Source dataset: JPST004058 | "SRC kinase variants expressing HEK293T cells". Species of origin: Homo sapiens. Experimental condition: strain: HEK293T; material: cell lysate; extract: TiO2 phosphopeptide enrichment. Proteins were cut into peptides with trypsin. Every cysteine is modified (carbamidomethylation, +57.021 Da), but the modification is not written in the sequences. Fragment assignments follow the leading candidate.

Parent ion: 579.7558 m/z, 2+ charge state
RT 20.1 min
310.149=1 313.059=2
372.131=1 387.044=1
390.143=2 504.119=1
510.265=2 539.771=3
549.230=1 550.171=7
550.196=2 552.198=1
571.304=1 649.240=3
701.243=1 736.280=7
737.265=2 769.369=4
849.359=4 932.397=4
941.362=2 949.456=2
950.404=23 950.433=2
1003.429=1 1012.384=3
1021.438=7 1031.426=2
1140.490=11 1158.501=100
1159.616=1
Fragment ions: 310.15 (b3); 372.13 (y2-H2O); 390.14 (y2); 510.27 (b5); 550.17 (y3); 649.24 (y4); 736.28 (y5); 769.37 (b7); 849.36 (y6); 932.40 (y7-H2O); 950.40 (y7); 1003.43 (y8-H2O); 1012.38 (b8); 1021.44 (y8); 1158.50 (p)
First choice: HATLSVCY(+79.97)K
How sure: secure, 99%
Modified residues: phosphorylation on Y8 | Chemical formula: C47H76N13O17PS | Monoisotopic mass: 1157.4940 Da | Mass error: +2.6 ppm | From protein: Metastasis-associated protein MTA1 (MTA1, Q13330) | Residues: 62-70 | Taxon: Homo sapiens | Neutral mass: 1157.497 Da | Stretches of unproven order: none